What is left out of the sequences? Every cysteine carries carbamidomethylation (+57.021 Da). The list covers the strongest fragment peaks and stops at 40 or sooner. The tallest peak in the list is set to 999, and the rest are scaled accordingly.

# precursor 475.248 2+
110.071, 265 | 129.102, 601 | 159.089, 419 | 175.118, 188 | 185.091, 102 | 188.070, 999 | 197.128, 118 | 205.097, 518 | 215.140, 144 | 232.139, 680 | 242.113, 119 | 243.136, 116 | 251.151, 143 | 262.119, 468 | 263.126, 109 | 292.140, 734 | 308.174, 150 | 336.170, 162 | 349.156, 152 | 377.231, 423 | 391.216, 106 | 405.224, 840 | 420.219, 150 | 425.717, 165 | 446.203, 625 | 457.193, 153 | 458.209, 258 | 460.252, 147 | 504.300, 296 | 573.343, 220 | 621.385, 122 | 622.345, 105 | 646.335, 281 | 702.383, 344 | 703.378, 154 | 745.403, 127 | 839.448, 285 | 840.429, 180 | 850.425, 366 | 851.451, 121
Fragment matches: 110.071 (imm(H)); 159.089 (imm(W)); 197.128 (b2); 205.097 (y1); 242.113 (internal-PSG); 262.119 (y2); 292.140 (internal-PGH); 308.174 (internal-GHL); 349.156 (y3); 391.216 (b4); 405.224 (internal-PGHL); 425.717 (y8^2); 446.203 (y4); 504.300 (b5); 745.403 (b8); 850.425 (y8)
Interpretation: VPGHLPSGW - 0.99
Modified residues: none | Elemental formula: C45H64N12O11 | Share of listed intensity explained: 47% | Termini: one end was not made by the enzyme

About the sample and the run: Metaproteomic profiling of the symbiont-bearing trophosome of a methane-seep tubeworm, integrated with symbiont genome and holobiont transcriptome data, to study host-symbiont interdependence. Trophosome tissue from three individuals served as replicates; there are no experimental treatment groups. Sample conditions: organism: Paraescarpia echinospica with endosymbiont; material: trophosome; setting: deep-sea cold seep. The peptides result from digestion with trypsin. Measurements were performed with LTQ Orbitrap as the instrument.